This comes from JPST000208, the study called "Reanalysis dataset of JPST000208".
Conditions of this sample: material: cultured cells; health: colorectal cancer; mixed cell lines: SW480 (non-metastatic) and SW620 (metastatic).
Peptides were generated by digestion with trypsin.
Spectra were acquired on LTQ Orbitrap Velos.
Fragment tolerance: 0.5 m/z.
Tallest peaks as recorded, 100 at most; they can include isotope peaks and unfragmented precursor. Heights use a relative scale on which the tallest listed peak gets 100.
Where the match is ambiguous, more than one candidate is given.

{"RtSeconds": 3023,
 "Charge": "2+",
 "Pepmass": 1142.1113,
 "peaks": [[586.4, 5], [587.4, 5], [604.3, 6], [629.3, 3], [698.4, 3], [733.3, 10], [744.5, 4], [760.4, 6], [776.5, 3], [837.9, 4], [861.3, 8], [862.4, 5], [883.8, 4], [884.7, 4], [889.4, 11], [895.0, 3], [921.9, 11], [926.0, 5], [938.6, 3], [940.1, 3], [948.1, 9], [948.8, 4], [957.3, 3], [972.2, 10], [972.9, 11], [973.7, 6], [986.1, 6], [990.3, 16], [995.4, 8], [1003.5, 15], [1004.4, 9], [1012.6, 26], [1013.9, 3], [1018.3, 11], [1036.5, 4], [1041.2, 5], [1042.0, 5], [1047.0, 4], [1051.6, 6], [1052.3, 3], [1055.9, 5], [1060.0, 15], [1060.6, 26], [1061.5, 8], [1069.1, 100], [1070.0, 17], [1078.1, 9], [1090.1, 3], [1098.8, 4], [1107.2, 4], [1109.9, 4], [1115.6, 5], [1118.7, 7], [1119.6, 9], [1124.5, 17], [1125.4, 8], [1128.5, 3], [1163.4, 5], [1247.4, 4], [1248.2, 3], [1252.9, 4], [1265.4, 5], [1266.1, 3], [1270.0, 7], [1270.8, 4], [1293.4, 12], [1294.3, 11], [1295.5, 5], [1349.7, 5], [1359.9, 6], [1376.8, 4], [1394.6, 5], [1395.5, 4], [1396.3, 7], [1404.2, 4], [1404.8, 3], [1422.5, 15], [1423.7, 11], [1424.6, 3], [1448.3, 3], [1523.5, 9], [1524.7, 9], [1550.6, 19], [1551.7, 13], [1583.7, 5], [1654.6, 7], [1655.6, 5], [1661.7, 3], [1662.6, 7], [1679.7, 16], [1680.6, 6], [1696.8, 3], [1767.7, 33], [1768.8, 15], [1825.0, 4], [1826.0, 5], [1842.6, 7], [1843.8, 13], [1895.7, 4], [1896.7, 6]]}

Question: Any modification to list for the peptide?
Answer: Modifications to report: none.

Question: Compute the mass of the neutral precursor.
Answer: In daltons, 2282.208, from (m/z − 1.00728) × 2.

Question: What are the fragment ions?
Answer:
mz,ion
629.3,y5
760.4,y6 +M
889.4,y7 +E
1018.3,y8 +E
1293.4,y10 +KF
1422.5,y11 +E
1550.6,y12 +K
1679.7,y13 +E
921.9,y14^2 +Y
604.3,b5
733.3,b6 +E
861.3,b7 +K
990.3,b8 +E
1265.4,b10 +KF
1394.6,b11 +E
1523.5,b12 +E
1654.6,b13 +M
1767.7,b14 +I
1895.7,b15 +Q
1012.6,b16^2 +Q
1069.1,b17^2 +I
1661.7,y13-H2O
1662.6,y13-NH3
972.2,b8-H2O
1247.4,b10-H2O
862.4,b7+i
1248.2,b10-H2O+i
1294.3,y10+i
1395.5,b11+i
1423.7,y11+i
1524.7,b12+i
1551.7,y12+i
1655.6,b13+i
1680.6,y13+i
1768.8,b14+i
1896.7,b15+i

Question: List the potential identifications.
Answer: ALQKYEKEKFEEMIQQIK
Confidence: 99%

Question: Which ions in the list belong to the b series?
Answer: b5, b6, b7, b8, b10, b11, b12, b13, b14, b15, b16 and b17.